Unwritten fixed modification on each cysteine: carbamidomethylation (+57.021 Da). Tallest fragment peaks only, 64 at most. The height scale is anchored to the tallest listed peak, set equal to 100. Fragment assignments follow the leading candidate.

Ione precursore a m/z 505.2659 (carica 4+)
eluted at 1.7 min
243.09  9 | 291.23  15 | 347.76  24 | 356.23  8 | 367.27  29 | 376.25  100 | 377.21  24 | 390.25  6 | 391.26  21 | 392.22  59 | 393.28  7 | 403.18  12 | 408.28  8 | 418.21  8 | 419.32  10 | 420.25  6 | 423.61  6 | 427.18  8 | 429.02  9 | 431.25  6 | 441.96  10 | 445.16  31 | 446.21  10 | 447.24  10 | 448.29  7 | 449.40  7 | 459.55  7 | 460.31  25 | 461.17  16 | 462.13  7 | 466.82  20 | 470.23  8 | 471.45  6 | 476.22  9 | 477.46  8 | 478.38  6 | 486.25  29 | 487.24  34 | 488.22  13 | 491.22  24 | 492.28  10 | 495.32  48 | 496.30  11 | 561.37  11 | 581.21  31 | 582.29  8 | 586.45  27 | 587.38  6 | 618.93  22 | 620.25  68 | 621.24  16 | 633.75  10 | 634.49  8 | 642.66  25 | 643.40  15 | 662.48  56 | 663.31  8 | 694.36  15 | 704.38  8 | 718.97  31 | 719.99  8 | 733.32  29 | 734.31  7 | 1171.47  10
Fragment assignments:
ion	m/z
y5	620.25
y12++	662.48
y13++	718.97
b5	581.21
y6++	367.27
y6	733.32
b11++	586.45
b12++	642.66
y4	491.22
y11++	618.93
y5 13C	621.24
b6	694.36
b5++	291.23
y10++	561.37
y4 13C	492.28
b11	1171.47
b12-H2O++	633.75
b2	243.09
b5 13C	582.29
b3	356.23
y6 13C	734.31
y7++	423.61
Candidates:
- LELPQLSDFGALLEEQSK picked at isotope +1 (prob. 0.99)
Mods: none
Chemical formula: C90H145N21O31
Calculated monoisotopic mass: 2016.0415 Da
Share of listed intensity explained: 41%
Cleavages seen: 10 of 17
Precursor neutral mass: 2017.034 Da (M+1 peak)
Residues the ladder does not order: L1-E2, P4-Q5, F9-A11, E15-K18

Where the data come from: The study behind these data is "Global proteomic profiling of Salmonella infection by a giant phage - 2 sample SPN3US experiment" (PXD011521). Peptides were produced with trypsin as the protease. Data were collected on LTQ Orbitrap Velos. Low-resolution MS/MS; allow 0.5 m/z on fragment masses.